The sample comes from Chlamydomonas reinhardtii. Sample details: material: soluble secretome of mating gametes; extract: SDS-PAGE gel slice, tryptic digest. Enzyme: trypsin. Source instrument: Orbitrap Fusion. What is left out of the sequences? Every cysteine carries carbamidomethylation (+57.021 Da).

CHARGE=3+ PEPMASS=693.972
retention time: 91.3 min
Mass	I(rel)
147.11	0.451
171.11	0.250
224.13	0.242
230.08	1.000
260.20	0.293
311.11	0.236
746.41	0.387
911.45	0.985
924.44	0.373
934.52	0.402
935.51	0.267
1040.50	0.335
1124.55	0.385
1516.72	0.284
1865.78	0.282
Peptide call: YM[Oxidation]TEFQSHEPEFDYLK
Estimated probability: 0.90
Not ruled out: none
Formula: C95H130N20O31S; Calculated monoisotopic mass: 2078.8932 Da; Intensity explained: 37%; Bonds covered: 5 of 15; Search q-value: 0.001; Protein: Serine/threonine-protein phosphatase 2A 55 kDa regulatory subunit B (CHLRE_01g055420v5, A8JCR1); Protein's organism: Chlamydomonas reinhardtii
Fragment annotation:
y1: 147.11
y2: 260.20
y7: 911.45
y8: 1040.50
b2: 311.11